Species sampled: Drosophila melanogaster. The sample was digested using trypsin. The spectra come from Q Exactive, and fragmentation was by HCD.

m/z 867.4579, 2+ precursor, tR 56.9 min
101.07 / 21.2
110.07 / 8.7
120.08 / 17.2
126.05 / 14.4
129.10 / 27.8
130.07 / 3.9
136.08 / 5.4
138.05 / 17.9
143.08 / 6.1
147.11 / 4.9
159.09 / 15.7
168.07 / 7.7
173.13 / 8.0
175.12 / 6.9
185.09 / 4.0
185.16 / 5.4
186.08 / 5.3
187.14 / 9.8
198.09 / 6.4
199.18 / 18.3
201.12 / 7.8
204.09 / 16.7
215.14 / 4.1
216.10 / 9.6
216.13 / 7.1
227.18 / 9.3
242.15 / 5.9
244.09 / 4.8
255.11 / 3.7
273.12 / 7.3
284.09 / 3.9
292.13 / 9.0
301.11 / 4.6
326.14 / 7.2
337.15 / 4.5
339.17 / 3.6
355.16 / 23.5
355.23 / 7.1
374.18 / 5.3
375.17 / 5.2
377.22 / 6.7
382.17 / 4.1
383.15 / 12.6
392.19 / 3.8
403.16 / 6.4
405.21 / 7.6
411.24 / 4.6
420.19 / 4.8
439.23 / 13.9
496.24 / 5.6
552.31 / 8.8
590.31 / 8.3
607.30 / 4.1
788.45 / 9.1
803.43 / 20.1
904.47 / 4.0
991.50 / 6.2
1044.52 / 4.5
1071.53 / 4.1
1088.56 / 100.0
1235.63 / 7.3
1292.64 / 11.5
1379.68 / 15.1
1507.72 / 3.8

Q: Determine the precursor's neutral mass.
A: The value is 1732.901 Da, the product of (m/z − 1.00728) and 2.

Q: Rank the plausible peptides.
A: LIQSGFPSTPVTETTR
Confidence in the match: firm, 99%

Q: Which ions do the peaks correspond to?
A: 101.07: imm Q; 120.08: imm F; 175.12: y1; 199.18: a2; 227.18: b2; 255.11: internal-QSG-H2O; 273.12: internal-QSG; 292.13: internal-SGF; 355.23: b3; 377.22: y3; 420.19: internal-QSGF; 607.30: y5; 803.43: y7; 904.47: y8; 991.50: y9; 1071.53: y10-NH3; 1088.56: y10; 1235.63: y11; 1292.64: y12; 1379.68: y13; 1507.72: y14

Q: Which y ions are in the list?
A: y1, y3, y5, y7, y8, y9, y10, y11, y12, y13 and y14.

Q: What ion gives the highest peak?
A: Identity of m/z 1088.56: y10 - the last 10 residues (PSTPVTETTR), charge 1+.

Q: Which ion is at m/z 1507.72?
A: mz=1507.72; ion=y14; description=the last 14 residues (QSGFPSTPVTETTR), charge 1+

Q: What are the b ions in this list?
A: b2 and b3.